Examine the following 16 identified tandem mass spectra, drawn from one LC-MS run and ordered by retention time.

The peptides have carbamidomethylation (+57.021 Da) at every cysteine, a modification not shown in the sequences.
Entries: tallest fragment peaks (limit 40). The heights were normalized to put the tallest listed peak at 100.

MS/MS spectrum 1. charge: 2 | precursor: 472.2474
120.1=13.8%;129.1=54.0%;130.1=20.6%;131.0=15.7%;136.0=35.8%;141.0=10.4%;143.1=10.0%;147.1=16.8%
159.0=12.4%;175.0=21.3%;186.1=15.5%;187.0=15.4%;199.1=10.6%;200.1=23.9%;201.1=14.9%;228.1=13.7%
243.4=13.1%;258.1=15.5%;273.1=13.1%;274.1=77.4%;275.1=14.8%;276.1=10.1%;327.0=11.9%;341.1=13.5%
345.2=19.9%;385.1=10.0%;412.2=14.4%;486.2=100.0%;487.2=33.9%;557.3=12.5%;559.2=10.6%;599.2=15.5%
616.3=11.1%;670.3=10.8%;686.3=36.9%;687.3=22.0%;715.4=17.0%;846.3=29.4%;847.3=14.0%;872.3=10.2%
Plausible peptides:
1. AGESLPDVR: 0.99
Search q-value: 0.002 | Species: Exaiptasia diaphana
Ions assigned: 175.0 y1, 274.1 y2, 486.2 y4, 599.2 y5, 686.3 y6, 872.3 y8, 129.1 b2, 258.1 b3, 345.2 b4, 670.3 b7, 327.0 b4-H2O, 487.2 y4 isotope

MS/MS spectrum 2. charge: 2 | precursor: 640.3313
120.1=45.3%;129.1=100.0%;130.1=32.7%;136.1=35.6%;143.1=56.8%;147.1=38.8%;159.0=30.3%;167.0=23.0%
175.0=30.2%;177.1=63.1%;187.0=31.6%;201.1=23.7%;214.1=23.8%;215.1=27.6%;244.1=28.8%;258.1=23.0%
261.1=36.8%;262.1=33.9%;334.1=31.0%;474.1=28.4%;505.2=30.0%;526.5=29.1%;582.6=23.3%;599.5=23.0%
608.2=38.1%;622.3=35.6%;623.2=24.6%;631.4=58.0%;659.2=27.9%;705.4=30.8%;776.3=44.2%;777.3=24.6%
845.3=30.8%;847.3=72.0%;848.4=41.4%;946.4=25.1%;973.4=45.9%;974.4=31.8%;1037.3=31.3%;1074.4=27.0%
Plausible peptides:
1. EGFVAASIKDDK: 0.99
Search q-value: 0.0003 | Species: Exaiptasia diaphana
Ions assigned: 147.1 y1, 505.2 y4, 705.4 y6, 776.3 y7, 847.3 y8, 946.4 y9, 474.1 y9^2+, 187.0 b2, 334.1 b3, 129.1 y1-H2O, 244.1 y2-H2O, 159.0 a2, 631.4 precursor-H2O^2+, 120.1 Imm-F, 777.3 y7 isotope, 848.4 y8 isotope

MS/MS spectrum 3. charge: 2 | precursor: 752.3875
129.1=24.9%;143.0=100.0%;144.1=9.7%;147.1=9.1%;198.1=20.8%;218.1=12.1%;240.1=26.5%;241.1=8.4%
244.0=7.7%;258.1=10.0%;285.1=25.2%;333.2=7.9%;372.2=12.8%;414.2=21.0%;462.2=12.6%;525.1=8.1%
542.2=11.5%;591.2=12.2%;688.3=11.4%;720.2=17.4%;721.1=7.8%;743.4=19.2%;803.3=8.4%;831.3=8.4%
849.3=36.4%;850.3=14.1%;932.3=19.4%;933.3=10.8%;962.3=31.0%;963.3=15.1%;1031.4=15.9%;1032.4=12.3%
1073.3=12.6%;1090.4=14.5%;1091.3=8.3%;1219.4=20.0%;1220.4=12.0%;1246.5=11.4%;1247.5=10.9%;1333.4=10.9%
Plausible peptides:
1. EKSQVEDTLVEAR: 0.90
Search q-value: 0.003 | Species: Exaiptasia diaphana
Ions assigned: 688.3 y6, 803.3 y7, 932.3 y8, 1031.4 y9, 1246.5 y11, 258.1 b2, 240.1 b2-H2O, 743.4 precursor-H2O^2+, 933.3 y8 isotope, 1032.4 y9 isotope, 1247.5 y11 isotope

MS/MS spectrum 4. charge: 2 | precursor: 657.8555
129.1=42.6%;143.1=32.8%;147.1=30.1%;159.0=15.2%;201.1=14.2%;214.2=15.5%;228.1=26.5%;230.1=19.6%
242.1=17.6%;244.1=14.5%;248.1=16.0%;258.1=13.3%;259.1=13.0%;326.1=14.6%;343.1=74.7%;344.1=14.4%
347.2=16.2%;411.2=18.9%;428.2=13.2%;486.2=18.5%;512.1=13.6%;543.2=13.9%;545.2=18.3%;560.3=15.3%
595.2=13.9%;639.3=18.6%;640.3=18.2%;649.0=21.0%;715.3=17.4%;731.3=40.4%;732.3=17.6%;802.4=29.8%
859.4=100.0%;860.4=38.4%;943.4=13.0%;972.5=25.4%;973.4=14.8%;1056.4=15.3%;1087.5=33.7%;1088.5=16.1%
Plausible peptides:
1. INDLGAGNGGVVTK: 0.99
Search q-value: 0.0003
Ions assigned: 147.1 y1, 248.1 y2, 347.2 y3, 560.3 y6, 731.3 y8, 802.4 y9, 859.4 y10, 972.5 y11, 1087.5 y12, 228.1 b2, 343.1 b3, 129.1 y1-H2O, 230.1 y2-H2O, 543.2 y6-NH3, 326.1 b3-NH3, 428.2 a4 or y4-H2O, 649.0 precursor-H2O^2+, 732.3 y8 isotope, 860.4 y10 isotope, 973.4 y11 isotope, 1088.5 y12 isotope

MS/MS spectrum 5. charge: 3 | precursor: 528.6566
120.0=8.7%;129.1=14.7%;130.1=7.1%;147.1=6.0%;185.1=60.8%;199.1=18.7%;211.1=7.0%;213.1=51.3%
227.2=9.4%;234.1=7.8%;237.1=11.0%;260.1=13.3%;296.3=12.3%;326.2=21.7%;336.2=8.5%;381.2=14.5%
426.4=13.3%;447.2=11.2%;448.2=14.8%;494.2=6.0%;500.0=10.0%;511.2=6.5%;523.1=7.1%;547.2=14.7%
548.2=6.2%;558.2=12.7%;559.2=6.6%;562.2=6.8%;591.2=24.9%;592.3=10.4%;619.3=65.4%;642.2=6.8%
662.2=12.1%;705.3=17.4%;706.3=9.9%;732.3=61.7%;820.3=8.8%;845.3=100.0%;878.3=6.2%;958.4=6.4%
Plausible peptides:
1. KGEIKPLIFPVGTGK: 0.90
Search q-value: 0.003 | Species: Exaiptasia diaphana
Ions assigned: 147.1 y1, 558.2 y6, 705.3 y7, 562.2 b10^2+, 129.1 y1-H2O, 120.0 Imm-F, 706.3 y7 isotope

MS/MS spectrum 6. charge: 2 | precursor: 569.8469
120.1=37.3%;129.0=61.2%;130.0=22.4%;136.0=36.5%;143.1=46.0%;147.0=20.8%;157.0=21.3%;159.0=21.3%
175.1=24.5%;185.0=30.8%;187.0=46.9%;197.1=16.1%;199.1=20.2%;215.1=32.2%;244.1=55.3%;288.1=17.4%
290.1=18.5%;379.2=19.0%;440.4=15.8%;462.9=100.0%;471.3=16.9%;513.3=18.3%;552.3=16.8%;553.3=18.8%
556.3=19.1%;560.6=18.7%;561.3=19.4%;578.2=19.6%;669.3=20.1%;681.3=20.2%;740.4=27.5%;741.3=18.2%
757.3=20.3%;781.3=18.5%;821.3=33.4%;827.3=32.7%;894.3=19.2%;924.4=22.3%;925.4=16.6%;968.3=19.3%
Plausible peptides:
1. LTPSAIAQIPK: 0.99
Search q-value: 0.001
Ions assigned: 147.0 y1, 244.1 y2, 556.3 y5, 669.3 y6, 740.4 y7, 827.3 y8, 924.4 y9, 462.9 y9^2+, 513.3 y10^2+, 215.1 b2, 129.0 y1-H2O, 197.1 b2-H2O, 187.0 a2, 925.4 y9 isotope

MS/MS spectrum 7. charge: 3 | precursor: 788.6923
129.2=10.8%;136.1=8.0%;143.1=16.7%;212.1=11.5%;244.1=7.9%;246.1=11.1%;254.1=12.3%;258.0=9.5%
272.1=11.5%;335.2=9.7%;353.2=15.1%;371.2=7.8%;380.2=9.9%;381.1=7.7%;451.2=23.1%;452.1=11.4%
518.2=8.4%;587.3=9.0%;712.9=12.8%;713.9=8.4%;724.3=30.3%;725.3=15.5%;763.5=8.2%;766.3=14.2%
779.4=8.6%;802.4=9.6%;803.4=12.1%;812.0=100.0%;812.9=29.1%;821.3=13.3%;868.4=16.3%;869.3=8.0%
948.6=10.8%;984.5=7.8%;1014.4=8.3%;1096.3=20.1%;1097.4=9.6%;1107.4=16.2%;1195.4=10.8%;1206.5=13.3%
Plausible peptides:
1. EGPNACIPTTQVCDFRPNCK: 0.90
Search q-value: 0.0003 | Species: Exaiptasia diaphana
Ions assigned: 518.2 y4, 821.3 y6, 1096.3 y8, 1195.4 y9, 712.9 y11^2+, 812.0 y13^2+, 868.4 y14^2+, 948.6 y15^2+, 129.2 y1-H2O, 380.2 b4-H2O, 451.2 b5-H2O, 724.3 b7-H2O, 763.5 y12^2+ or b14-H2O^2+, 725.3 b7-H2O isotope, 1097.4 y8 isotope

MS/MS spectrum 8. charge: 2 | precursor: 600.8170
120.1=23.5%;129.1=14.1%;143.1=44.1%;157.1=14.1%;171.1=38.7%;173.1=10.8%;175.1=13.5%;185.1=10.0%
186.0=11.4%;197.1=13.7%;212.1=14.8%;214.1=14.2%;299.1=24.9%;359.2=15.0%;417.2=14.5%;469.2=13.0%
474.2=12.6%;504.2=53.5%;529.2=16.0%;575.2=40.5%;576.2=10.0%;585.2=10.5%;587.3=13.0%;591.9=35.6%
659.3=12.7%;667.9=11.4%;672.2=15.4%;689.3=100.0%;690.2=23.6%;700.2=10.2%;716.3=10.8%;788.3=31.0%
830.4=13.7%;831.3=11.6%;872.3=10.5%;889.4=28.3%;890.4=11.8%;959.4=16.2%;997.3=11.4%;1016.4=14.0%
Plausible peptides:
1. QLENEIDALR: 0.90
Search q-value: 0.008 | Species: Exaiptasia diaphana
Ions assigned: 175.1 y1, 359.2 y3, 474.2 y4, 587.3 y5, 716.3 y6, 830.4 y7, 959.4 y8, 157.1 y1-H2O, 214.1 a2, 591.9 precursor-H2O^2+

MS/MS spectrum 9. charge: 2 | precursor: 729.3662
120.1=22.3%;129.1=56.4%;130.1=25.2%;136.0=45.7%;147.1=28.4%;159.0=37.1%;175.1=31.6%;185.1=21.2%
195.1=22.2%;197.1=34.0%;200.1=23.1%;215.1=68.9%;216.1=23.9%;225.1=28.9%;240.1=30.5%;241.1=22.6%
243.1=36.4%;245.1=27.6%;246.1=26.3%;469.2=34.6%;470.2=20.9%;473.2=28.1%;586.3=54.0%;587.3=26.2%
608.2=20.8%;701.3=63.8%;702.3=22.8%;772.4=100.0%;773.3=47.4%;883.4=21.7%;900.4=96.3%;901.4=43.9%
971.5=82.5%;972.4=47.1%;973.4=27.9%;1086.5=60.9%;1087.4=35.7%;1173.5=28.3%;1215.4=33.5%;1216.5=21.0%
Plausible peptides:
1. ELEDAQADLNIAR: 0.99
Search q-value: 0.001 | Species: Exaiptasia diaphana
Ions assigned: 175.1 y1, 246.1 y2, 473.2 y4, 586.3 y5, 701.3 y6, 772.4 y7, 900.4 y8, 971.5 y9, 1086.5 y10, 1215.4 y11, 608.2 y11^2+, 243.1 b2, 883.4 y8-NH3, 225.1 b2-H2O, 469.2 b4-H2O, 215.1 a2, 587.3 y5 isotope, 702.3 y6 isotope, 773.3 y7 isotope, 901.4 y8 isotope, 972.4 y9 isotope, 1087.4 y10 isotope, 1216.5 y11 isotope

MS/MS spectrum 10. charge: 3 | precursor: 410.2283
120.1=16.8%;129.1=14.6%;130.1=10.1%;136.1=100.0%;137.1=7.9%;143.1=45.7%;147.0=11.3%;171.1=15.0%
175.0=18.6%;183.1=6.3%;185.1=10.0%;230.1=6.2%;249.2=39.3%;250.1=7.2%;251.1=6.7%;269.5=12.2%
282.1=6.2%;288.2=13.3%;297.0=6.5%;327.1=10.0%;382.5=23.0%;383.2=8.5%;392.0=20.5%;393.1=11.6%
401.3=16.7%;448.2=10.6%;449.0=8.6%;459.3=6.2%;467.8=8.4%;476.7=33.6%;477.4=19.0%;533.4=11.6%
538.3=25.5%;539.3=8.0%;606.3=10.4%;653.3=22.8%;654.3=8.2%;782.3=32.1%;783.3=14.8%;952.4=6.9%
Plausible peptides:
1. YLGLEDHILR: 0.99
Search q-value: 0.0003
Ions assigned: 175.0 y1, 288.2 y2, 401.3 y3, 538.3 y4, 653.3 y5, 327.1 y5^2+, 782.3 y6, 392.0 y6^2+, 448.2 y7^2+, 952.4 y8, 476.7 y8^2+, 533.4 y9^2+, 467.8 y8-H2O^2+, 249.2 a2, 136.1 Imm-Y, 539.3 y4 isotope, 654.3 y5 isotope, 783.3 y6 isotope

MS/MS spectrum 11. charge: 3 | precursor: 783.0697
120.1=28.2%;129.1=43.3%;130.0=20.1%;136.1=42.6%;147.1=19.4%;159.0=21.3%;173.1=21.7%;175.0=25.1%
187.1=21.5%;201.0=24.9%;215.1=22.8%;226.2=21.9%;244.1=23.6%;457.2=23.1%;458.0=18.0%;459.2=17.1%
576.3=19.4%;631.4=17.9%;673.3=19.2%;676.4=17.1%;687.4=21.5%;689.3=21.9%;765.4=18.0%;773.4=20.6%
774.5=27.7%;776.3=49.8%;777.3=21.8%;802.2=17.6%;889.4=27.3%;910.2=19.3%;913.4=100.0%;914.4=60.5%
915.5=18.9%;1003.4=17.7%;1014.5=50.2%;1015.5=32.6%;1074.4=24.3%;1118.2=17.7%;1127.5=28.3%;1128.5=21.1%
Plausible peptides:
1. LSSGGDNLGQQYLTPEEVVGKR: 0.90
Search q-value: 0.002 | Species: Exaiptasia diaphana
Ions assigned: 175.0 y1, 687.4 y6, 913.4 y8, 457.2 y8^2+, 1014.5 y9, 1127.5 y10, 802.2 y14^2+, 1074.4 y20^2+, 201.0 b2, 173.1 a2, 136.1 Imm-Y, 914.4 y8 isotope, 1015.5 y9 isotope, 1128.5 y10 isotope

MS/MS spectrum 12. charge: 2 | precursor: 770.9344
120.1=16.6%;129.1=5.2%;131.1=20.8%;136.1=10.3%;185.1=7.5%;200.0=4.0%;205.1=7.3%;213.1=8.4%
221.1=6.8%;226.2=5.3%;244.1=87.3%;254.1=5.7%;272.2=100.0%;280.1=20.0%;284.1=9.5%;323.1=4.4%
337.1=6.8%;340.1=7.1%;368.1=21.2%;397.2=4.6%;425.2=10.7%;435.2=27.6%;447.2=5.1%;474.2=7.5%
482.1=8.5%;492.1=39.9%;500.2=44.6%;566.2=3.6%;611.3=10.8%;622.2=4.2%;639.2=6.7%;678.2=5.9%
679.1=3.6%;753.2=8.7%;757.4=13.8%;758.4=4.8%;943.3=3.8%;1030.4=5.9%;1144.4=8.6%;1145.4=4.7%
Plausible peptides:
1. VLAINSSVPLEEAAK: 0.90
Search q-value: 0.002 | Species: Exaiptasia diaphana
Ions assigned: 757.4 y7, 943.3 y9, 1030.4 y10, 1144.4 y11, 213.1 b2, 284.1 b3, 397.2 b4, 129.1 y1-H2O, 200.0 y2-H2O, 272.2 y3-NH3, 185.1 a2, 758.4 y7 isotope, 1145.4 y11 isotope

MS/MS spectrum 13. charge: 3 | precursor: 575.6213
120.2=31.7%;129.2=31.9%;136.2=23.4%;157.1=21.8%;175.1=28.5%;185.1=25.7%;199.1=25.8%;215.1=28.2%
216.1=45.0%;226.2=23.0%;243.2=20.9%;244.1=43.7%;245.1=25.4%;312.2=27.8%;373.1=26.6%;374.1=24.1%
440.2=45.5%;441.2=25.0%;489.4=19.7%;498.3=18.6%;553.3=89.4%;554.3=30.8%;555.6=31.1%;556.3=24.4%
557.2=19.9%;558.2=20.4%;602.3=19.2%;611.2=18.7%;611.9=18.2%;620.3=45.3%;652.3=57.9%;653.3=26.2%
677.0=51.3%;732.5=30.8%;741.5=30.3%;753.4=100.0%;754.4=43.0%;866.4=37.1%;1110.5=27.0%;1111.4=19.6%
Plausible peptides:
1. NEELEDELTVLQHR: 0.99
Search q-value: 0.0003 | Species: Exaiptasia diaphana
Ions assigned: 175.1 y1, 312.2 y2, 440.2 y3, 553.3 y4, 652.3 y5, 753.4 y6, 866.4 y7, 498.3 y8^2+, 1110.5 y9, 555.6 y9^2+, 620.3 y10^2+, 677.0 y11^2+, 741.5 y12^2+, 244.1 b2, 373.1 b3, 489.4 y8-H2O^2+, 216.1 a2, 157.1 y1-H2O or y2^2+, 554.3 y4 isotope, 653.3 y5 isotope, 754.4 y6 isotope, 1111.4 y9 isotope

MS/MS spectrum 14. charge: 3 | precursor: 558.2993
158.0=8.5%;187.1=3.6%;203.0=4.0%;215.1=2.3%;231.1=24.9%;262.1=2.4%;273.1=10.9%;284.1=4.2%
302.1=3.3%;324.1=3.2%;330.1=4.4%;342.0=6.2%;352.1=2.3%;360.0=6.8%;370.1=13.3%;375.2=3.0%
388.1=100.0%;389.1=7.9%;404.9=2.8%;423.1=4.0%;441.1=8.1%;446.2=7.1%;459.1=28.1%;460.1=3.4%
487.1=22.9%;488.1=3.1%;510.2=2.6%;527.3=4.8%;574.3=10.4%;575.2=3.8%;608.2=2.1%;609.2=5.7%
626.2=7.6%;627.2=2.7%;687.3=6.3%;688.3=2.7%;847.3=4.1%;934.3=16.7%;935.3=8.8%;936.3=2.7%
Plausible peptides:
1. QNVGQVISCLQALSR: 0.99
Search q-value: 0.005
Ions assigned: 262.1 y2, 375.2 y3, 446.2 y4, 574.3 y5, 687.3 y6, 847.3 y7, 934.3 y8, 342.0 b3, 527.3 b5, 626.2 b6, 370.1 b7^2+, 158.0 y1-NH3, 324.1 b3-H2O, 510.2 b5-NH3, 608.2 b6-H2O, 609.2 b6-NH3, 459.1 y8-NH3^2+ or y8-H2O^2+, 575.2 y5 isotope, 627.2 b6 isotope, 688.3 y6 isotope, 935.3 y8 isotope

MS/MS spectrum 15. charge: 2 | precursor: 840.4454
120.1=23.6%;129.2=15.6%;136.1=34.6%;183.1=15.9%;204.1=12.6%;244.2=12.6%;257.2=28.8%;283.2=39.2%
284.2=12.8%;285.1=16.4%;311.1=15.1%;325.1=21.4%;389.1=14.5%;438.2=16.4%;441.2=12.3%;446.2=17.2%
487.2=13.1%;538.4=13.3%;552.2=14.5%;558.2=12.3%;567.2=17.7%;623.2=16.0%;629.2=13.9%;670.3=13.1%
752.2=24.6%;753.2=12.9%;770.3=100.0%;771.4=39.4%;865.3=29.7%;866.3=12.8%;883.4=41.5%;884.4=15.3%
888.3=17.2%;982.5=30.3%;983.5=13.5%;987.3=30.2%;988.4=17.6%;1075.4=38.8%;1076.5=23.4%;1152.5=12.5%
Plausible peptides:
1. FYGCGLVIPQVLEGK: 0.99
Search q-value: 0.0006 | Species: Exaiptasia diaphana
Ions assigned: 204.1 y2, 446.2 y4, 770.3 y7, 883.4 y8, 982.5 y9, 1152.5 y11, 311.1 b2, 865.3 y8-H2O, 567.2 b5-H2O, 283.2 a2, 670.3 a6, 136.1 Imm-Y, 771.4 y7 isotope, 866.3 y8-H2O isotope, 884.4 y8 isotope, 983.5 y9 isotope

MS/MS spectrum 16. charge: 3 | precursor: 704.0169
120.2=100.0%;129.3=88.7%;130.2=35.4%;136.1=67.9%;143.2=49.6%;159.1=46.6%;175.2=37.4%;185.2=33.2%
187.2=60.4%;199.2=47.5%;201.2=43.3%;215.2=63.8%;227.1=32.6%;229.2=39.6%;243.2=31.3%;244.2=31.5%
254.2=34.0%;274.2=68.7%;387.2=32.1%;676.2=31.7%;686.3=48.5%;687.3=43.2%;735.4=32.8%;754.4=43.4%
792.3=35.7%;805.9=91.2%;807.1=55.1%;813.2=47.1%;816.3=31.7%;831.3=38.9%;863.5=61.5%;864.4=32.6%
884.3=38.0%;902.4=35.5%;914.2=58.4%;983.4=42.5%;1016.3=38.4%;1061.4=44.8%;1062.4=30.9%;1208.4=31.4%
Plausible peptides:
1. ITGLDPASFFFTGEHTDVR: 0.99
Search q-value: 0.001 | Species: Exaiptasia diaphana
Ions assigned: 175.2 y1, 274.2 y2, 813.2 y7, 914.2 y8, 1061.4 y9, 1208.4 y10, 805.9 y14^2+, 863.5 y15^2+, 215.2 b2, 902.4 b9, 187.2 a2, 244.2 a3, 120.2 Imm-F, 1062.4 y9 isotope

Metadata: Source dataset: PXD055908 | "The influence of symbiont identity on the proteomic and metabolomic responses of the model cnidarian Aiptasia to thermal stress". The sample was obtained from Exaiptasia diaphana. The sample: material: host tissue fraction (symbionts removed). Proteolytic enzyme: trypsin. Acquisition details: instrument Orbitrap Fusion Lumos, fragmentation HCD. Fragment masses are of low resolution, good to about 0.5 m/z.